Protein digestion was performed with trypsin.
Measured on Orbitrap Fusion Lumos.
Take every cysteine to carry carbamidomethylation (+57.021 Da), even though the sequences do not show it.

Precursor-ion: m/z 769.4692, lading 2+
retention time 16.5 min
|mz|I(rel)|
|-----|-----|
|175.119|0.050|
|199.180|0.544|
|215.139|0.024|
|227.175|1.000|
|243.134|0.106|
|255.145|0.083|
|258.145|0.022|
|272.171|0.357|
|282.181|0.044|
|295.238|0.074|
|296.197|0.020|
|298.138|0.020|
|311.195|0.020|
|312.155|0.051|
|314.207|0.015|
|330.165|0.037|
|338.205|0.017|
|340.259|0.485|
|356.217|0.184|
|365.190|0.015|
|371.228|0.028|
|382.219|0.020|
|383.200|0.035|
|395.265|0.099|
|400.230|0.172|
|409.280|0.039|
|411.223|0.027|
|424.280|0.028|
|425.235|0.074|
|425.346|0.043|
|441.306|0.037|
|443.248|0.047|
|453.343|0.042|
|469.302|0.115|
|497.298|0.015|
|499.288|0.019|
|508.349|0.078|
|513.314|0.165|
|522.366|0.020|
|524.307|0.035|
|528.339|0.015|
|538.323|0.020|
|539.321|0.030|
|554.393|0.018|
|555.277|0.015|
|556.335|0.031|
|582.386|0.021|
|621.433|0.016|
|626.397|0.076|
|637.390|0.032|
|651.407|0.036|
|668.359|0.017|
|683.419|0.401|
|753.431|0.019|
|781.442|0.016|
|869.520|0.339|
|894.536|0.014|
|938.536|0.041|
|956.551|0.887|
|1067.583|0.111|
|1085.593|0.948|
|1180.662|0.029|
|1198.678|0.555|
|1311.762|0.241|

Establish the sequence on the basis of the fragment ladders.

With m/z 769.4692 and charge 2+, the precursor has a neutral mass of 1536.924 Da.

The y series goes from the C-terminus, and its starting value is water plus a proton (19.018):
y1 175.119: +156.101 = R
y2 272.171: +97.052 = P
y3 400.230: +128.059 = Q
y4 513.314: +113.084 = L/I
y5 626.397: +113.083 = L/I
y6 683.419: +57.022 = G
y8 869.520: +186.101 = possibly S + V
y9 956.551: +87.031 = S
y10 1085.593: +129.042 = E
y11 1198.678: +113.085 = L/I
y12 1311.762: +113.084 = L/I
How far from the last y ion to MH+? 226.17 = tentatively L/I + L/I

b ions, from the N-terminus, starting at a proton (1.007):
b2 227.175: +226.168 = tentatively L/I + L/I
b3 340.259: +113.084 = L/I
b4 453.343: +113.084 = L/I
b5 582.386: +129.043 = E

Putting the steps together: <226.168>LLES<186.101>GLLQPR. This is not a full sequence. Each L may be isoleucine.

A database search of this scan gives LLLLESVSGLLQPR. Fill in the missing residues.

LL accounts for the 226.168 gap (calc. 226.168).
VS accounts for the 186.101 gap (calc. 186.100).
The peptide's calculated mass is 1536.924 Da.

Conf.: near certain
Matched peaks:
227.175 b2
1085.593 y10
956.551 y9
1198.678 y11
199.180 a2
340.259 b3
683.419 y6
272.171 y2
869.520 y8
1311.762 y12
356.217 int. LLE
400.230 y3
513.314 y4
469.302 int. LLLE
1067.583 y10-H2O
243.134 int. LE
255.145 y2-NH3
626.397 y5
312.155 int. LES-H2O
175.119 y1
443.248 int. LLES
425.346 a4
453.343 b4
938.536 y9-H2O
330.165 int. LES
651.407 b6-H2O
383.200 y3-NH3
1180.662 y11-H2O
371.228 int. SGLL
215.139 int. LE-CO
258.145 int. SGL
582.386 b5
382.219 y3-H2O
753.431 y7-NH3
554.393 a5
338.205 int. LLE-H2O
894.536 b9-H2O